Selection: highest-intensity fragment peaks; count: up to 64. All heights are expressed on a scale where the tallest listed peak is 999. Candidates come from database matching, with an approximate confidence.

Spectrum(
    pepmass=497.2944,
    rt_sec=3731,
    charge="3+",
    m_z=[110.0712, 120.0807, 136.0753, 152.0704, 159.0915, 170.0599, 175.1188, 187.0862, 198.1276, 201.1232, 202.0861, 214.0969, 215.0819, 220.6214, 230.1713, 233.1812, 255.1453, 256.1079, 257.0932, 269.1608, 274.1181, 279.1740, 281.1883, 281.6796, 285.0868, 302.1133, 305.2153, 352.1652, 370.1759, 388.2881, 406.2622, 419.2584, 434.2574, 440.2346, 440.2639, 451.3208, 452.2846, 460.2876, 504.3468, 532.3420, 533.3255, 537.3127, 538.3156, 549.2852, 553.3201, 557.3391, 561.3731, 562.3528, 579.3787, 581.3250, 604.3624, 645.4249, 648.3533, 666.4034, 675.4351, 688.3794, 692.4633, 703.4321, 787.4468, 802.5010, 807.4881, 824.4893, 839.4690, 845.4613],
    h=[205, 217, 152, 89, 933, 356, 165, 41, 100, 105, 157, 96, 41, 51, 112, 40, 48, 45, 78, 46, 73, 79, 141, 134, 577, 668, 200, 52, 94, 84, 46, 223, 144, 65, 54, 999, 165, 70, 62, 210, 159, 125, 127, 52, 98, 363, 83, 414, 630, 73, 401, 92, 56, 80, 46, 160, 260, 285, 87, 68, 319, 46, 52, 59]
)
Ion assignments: [(175.12, "y1+"), (460.29, "y4+"), (557.34, "y5+"), (279.17, "y5++"), (688.38, "y6+"), (787.45, "y7+"), (434.26, "b1+"), (533.33, "b2+"), (604.36, "b3+"), (703.43, "b4+"), (802.50, "b5+"), (406.26, "a1+"), (675.44, "a4+"), (305.22, "cleaved tag")]
Sequence: (+304.21)-EVAVVMPTLAR
Match probability: 0.99
Other possibilities: nothing close
Elemental formula: C60[13C]7H117N15[15N]2O18S | Precursor error: -3.0 ppm | Share of listed intensity explained: 20% | Cleavages seen: 8 of 10 | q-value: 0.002

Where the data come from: Source organism: Homo sapiens. Sample conditions: material: cells. Digestion: trypsin. Fragmentation type: HCD.